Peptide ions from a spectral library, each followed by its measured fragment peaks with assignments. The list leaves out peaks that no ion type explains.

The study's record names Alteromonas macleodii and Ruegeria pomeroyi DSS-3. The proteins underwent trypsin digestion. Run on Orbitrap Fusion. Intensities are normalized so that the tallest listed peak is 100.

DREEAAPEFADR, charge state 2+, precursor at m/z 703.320
157.11;2 (y1-H2O)
158.09;8 (y1-NH3)
175.12;76 (y1)
199.11;3 (int(PE-CO))
227.10;9 (int(PE))
255.11;27 (b2-NH3)
259.09;3 (int(EE))
272.14;11 (b2)
273.12;10 (y2-NH3)
290.15;5 (y2)
330.13;3 (int(EEA))
344.16;7 (y3-NH3)
361.18;3 (y3)
373.18;4 (a3)
374.17;4 (int(PEF))
384.15;10 (b3-NH3)
401.18;6 (b3)
445.21;2 (int(APEF))
491.22;4 (y4-NH3)
502.23;5 (a4)
508.25;26 (y4)
513.19;7 (b4-NH3)
530.22;14 (b4)
560.24;5 (int(PEFAD))
584.23;6 (b5-NH3)
601.26;7 (b5)
637.30;12 (y5)
644.30;6 (a6)
645.81;100 (y11(2+))
655.27;4 (b6-NH3)
672.29;23 (b6)
694.31;10 (parent-H2O(2+))
694.81;27 (parent-NH3(2+))
717.32;5 (y6-NH3)
734.35;35 (y6)
805.38;17 (y7)
870.39;7 (a8)
876.42;26 (y8)
898.39;31 (b8)
987.45;3 (y9-H2O)
1005.46;13 (y9)
1017.46;3 (a9)
1045.46;6 (b9)
1088.50;4 (a10)
1116.49;15 (b10)
1134.51;21 (y10)
1214.49;2 (b11-NH3)
1231.52;40 (b11)
Conf.: very strong